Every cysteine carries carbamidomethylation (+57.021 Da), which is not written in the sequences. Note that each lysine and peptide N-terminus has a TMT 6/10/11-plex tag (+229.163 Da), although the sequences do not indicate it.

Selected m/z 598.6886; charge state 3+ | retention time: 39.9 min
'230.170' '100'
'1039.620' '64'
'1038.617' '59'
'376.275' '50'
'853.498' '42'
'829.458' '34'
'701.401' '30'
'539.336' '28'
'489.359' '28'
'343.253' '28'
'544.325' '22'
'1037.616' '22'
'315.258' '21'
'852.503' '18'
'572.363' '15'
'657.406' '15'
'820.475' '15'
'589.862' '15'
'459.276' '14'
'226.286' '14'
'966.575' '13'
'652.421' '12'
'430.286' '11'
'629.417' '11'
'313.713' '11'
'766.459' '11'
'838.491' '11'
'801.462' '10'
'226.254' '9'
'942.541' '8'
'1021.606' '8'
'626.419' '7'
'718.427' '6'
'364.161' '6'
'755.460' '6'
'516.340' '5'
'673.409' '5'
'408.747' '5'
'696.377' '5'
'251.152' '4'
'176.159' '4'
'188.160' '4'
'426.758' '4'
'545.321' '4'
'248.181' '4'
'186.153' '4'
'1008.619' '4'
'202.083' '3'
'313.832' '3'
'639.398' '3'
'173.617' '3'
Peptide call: TQLEQLPEHIK (99%)
Mods: only the fixed ones
Calculated mass: 1793.0453 Da
Cleavages seen: 9 of 10
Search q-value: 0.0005
Organism: Homo sapiens
Measured neutral mass: 1793.044 Da
Stretches of unproven order: T1-Q2
Labelled peaks: 376.28 y1, 489.36 y2, 626.42 y3, 313.71 y3²⁺, 755.46 y4, 426.76 y5²⁺, 459.28 b2, 572.36 b3, 701.40 b4, 829.46 b5, 942.54 b6, 673.41 a4, 801.46 a5, 364.16 internal PEH, 230.17 intact tag

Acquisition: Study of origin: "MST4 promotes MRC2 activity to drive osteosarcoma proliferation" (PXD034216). Organism: Homo sapiens. Recorded for this sample: strain: SaOS-2; material: osteosarcoma cells; tmt mix: MST4 overexpression and empty vector control, three replicates each. Proteolysis: trypsin. The spectra come from Orbitrap Fusion, and fragmentation was by HCD.